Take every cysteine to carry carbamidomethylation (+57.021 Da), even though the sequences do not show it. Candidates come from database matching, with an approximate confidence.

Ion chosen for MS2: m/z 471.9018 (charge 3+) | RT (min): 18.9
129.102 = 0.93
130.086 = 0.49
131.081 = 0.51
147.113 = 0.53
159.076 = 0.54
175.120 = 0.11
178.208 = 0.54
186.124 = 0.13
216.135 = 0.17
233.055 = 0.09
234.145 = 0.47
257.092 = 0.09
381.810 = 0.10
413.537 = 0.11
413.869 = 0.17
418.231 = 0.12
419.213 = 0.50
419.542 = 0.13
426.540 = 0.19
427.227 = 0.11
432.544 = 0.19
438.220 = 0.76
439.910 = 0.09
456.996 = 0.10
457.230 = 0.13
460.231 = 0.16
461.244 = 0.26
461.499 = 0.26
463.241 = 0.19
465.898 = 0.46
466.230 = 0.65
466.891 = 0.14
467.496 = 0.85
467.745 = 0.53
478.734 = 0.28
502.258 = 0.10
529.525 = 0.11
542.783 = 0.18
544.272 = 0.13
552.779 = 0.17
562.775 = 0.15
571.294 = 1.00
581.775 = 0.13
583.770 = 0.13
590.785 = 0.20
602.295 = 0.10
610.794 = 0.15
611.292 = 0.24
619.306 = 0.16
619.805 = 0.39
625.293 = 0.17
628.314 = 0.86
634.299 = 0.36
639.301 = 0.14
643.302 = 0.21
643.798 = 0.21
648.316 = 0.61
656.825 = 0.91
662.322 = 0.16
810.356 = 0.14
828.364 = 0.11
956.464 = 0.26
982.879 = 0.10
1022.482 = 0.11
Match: TGNGKNYRGTMSK
Confidence in the match: 99%
Calculated mass: 1412.6830 Da; Explained intensity: 63%; Bond coverage: 8 of 12; Source protein: Plasminogen (PLG, P12545); Residues: 105-117; Organism: Macaca mulatta; Residues the ladder does not order: N6-G9, T10-M11
Peak labels:
y1-H2O: 129.10
y1-NH3: 130.09
a2: 131.08
y1: 147.11
b2: 159.08
internal GK: 186.12
y2-H2O: 216.14
y2: 234.15
y11 3+: 419.21
y12 3+: 438.22
parent-H2O 3+: 465.90
y4: 466.23
y8 2+: 478.73
y9 2+: 542.78
y10-NH3 2+: 562.78
y10 2+: 571.29
b11-H2O 2+: 581.78
b11 2+: 590.79
y11-H2O 2+: 619.31
y11-NH3 2+: 619.81
b12-H2O 2+: 625.29
y11 2+: 628.31
b12 2+: 634.30
y12-NH3 2+: 648.32
y12 2+: 656.83
y8: 956.46

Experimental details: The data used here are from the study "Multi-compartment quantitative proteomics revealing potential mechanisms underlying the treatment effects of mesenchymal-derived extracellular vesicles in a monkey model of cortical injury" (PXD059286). In terms of species, the sample is from Macaca mulatta. Conditions of this sample: material: depleted plasma; health: cortical injury of primary motor cortex; time: 14 days after injury (before second infusion). Proteolysis: trypsin. Instrument: Orbitrap Fusion Lumos, HCD.